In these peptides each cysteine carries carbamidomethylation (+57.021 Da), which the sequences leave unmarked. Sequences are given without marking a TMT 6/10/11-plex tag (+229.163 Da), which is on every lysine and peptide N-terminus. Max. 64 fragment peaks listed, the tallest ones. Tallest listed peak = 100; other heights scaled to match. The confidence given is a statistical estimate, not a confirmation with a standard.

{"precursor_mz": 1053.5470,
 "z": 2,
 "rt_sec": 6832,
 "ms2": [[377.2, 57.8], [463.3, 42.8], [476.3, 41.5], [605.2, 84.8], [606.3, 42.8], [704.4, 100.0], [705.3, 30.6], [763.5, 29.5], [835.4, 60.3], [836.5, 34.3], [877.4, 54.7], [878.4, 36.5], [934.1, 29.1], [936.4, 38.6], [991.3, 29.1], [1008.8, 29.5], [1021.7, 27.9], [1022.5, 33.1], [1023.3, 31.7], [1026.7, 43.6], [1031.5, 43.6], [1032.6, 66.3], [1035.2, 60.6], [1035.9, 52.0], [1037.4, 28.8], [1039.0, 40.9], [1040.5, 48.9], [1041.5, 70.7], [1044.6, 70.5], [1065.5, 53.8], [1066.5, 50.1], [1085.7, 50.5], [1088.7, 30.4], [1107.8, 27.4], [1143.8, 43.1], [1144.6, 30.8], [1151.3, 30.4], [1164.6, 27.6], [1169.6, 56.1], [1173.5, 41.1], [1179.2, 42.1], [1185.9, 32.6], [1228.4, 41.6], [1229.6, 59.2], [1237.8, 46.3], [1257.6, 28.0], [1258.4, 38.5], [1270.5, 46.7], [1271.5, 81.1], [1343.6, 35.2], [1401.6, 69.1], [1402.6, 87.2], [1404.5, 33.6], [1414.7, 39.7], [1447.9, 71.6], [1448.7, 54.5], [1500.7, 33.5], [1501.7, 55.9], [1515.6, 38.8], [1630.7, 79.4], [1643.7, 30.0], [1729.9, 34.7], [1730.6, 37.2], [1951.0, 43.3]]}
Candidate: FVEVMTEYN[Deamidated]ATQSK 0.40
Measured neutral mass: 2105.079 Da
Assignments: 377.2 is b1+, 463.3 is y2+, 476.3 is b2+, 605.2 is b3+, 606.3 is b3+ isotope, 704.4 is b4+, 705.3 is b4+ isotope, 763.5 is y5+, 835.4 is b5+, 836.5 is b5+ isotope, 936.4 is b6+, 1041.5 is y7+, 1044.6 is precursor-H2O++, 1065.5 is b7+, 1271.5 is y9+, 1343.6 is b9+, 1402.6 is y10+, 1414.7 is b10+, 1501.7 is y11+, 1515.6 is b11+, 1630.7 is y12+, 1643.7 is b12+, 1729.9 is y13+

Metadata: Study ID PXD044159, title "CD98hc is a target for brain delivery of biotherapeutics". Origin (species): Homo sapiens. Enzymatic digestion was performed using trypsin. Instrument used: Orbitrap Fusion. Fragmentation used: CID. Expect fragment mass errors of up to 0.5 m/z.